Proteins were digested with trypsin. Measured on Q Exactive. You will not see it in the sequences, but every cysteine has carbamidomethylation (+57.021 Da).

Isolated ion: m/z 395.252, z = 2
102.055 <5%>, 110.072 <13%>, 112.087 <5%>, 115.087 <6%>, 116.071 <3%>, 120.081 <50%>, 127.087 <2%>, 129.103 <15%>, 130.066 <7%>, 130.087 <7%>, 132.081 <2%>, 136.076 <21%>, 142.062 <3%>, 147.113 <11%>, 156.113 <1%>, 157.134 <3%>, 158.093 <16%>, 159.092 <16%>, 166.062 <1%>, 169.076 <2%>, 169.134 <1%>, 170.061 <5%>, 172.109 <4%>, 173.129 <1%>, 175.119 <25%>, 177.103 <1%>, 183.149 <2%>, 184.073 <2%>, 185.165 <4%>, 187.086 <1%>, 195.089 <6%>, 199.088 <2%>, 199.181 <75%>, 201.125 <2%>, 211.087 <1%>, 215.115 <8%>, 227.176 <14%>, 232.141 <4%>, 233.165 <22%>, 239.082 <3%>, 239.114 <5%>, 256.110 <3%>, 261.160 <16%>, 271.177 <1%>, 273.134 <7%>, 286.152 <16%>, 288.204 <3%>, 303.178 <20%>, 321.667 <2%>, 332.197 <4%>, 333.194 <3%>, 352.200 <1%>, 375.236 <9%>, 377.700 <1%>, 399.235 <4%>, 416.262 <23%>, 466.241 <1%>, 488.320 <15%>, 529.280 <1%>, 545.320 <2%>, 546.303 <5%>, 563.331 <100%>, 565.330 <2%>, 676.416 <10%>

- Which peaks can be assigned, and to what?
  175.119: y1 +R; 232.141: y2 +G; 303.178: y3 +A; 416.262: y4 +L; 563.331: y5 +F; 676.416: y6 +I; 227.176: b2 +LI; 158.093: y1-NH3; 215.115: y2-NH3; 286.152: y3-NH3; 399.235: y4-NH3; 546.303: y5-NH3; 199.181: a2; 233.165: internal-IF-CO; 261.160: internal-IF; 332.197: internal-FLA; 112.087: imm(R-NH3); 120.081: imm(F)

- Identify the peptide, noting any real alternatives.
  {"LIFLAGR": "99%"}

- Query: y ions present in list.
  y1, y2, y3, y4, y5 and y6.